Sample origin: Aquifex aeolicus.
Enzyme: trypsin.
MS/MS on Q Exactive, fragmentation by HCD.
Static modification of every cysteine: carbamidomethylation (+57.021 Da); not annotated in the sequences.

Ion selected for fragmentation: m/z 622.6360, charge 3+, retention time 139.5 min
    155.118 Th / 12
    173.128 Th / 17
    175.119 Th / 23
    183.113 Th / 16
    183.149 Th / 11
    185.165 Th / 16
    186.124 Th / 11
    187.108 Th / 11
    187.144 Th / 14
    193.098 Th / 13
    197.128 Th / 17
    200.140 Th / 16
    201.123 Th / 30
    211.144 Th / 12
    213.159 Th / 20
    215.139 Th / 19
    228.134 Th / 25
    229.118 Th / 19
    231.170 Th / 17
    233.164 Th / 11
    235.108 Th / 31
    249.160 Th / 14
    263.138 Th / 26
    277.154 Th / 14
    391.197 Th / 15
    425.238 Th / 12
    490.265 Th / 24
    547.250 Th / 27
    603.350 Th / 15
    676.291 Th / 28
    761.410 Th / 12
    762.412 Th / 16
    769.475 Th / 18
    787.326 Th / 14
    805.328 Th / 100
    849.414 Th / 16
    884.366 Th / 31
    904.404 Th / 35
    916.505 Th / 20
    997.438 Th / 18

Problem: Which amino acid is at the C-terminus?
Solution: Arginine, written R.

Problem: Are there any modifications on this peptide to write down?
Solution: No, none to report.

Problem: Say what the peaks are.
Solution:
- y1, 175.119
- y4, 547.250
- y5, 676.291
- y6, 805.328
- y7, 904.404
- b2, 277.154
- b3, 391.197
- b4, 490.265
- b5, 603.350
- b7, 849.414
- y6-H2O, 787.326
- a2, 249.160

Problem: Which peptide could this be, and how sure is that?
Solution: LYNVIMDIVEENEER
Assignment confidence: firm

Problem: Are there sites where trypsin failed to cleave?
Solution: None.

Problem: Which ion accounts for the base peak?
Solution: The signal at m/z 805.328 is annotated y6: the last 6 residues (EENEER), charge 1+.